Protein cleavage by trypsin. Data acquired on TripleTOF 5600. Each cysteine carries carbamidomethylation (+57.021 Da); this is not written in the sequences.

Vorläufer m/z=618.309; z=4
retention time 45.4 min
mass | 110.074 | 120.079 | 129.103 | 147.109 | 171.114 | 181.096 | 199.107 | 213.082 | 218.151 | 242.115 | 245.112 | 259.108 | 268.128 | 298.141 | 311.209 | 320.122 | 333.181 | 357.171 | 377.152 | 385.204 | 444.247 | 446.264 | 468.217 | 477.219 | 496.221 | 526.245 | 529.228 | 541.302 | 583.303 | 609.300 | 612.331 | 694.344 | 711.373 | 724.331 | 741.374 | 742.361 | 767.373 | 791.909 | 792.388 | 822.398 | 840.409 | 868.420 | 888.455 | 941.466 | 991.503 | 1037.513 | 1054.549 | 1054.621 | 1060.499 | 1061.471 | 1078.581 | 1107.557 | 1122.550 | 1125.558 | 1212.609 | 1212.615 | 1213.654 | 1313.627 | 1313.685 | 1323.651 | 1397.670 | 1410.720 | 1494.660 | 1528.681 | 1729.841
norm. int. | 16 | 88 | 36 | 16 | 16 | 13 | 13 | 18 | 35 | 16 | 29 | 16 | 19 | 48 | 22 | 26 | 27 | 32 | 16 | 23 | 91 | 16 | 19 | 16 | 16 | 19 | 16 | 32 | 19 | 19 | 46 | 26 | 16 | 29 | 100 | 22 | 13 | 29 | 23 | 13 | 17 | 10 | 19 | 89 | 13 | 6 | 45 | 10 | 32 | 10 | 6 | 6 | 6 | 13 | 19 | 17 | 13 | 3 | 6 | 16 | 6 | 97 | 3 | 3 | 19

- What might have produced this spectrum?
    SKLDPAEFGDPTSAITEQHIDAK, probability 99%

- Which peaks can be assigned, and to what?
  y(2) at 218.151, y(3) at 333.181, y(4) at 446.264, y(6) at 711.373, y(7) at 840.409, y(8) at 941.466, y(9) at 1054.549, y(11) at 1212.615, y(12) at 1313.685, y(13) at 1410.720, y(16) at 1729.841, b(4) at 444.247, b(5) at 541.302, b(6) at 612.331, b(7) at 741.374, b(8) at 888.455, b(10) at 1060.499, y(1)-H2O at 129.103, y(6)-NH3 at 694.344, y(7)-H2O at 822.398, y(9)-NH3 at 1037.513, b(2)-NH3 at 199.107, b(3)-H2O at 311.209, int. PAE at 298.141, int. FGD at 320.122, immonium H at 110.074, immonium F at 120.079

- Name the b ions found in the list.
  b4, b5, b6, b7, b8 and b10.

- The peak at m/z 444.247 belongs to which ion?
  m/z 444.247 is due to b(4), that is, the first 4 residues (SKLD), charge 1+.

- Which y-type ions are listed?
  y2, y3, y4, y6, y7, y8, y9, y11, y12, y13 and y16.